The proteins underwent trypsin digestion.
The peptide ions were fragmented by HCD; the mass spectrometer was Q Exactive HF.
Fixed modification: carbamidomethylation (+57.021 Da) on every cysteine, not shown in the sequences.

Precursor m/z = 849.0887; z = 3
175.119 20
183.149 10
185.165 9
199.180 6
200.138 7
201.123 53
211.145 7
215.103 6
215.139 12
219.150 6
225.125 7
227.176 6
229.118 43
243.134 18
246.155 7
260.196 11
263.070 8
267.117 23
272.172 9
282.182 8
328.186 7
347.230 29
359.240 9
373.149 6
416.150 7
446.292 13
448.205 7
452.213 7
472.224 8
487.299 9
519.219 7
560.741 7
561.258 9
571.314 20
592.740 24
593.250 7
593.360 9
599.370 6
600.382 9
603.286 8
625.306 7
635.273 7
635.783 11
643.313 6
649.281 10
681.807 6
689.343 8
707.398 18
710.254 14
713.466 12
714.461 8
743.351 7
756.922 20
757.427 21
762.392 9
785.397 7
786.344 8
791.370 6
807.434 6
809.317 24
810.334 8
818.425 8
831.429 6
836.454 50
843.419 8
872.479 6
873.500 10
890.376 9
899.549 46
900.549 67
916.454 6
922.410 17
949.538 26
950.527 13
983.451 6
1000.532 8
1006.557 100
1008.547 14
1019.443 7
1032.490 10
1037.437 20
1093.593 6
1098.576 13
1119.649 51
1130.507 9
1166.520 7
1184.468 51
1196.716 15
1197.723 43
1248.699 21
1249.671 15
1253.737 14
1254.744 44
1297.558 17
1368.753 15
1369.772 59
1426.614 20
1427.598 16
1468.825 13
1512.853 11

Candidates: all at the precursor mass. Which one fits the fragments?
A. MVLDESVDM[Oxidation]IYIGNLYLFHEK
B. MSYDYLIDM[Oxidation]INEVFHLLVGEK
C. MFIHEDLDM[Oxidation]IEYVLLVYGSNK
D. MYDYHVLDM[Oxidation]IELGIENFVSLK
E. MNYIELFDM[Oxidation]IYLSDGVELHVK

D: MYDYHVLDM[Oxidation]IELGIENFVSLK. Matches among the b and y ions: 0 for A, 0 for B, 0 for C, 20 for D and 0 for E.

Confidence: 99%
Fragment assignments: 215.139 y4-NH3^2+; 260.196 y2; 267.117 a2; 328.186 int(VLD); 347.230 y3; 446.292 y4; 519.219 b8^2+; 592.740 b9^2+; 593.360 y5; 649.281 b10^2+; 707.398 y6; 710.254 b5; 809.317 b6; 818.425 y7-H2O; 836.454 y7; 843.419 parent-NH3^3+; 922.410 b7; 949.538 y8; 1006.557 y9; 1019.443 b8-H2O; 1037.437 b8; 1119.649 y10; 1184.468 b9; 1248.699 y11; 1297.558 b10; 1426.614 b11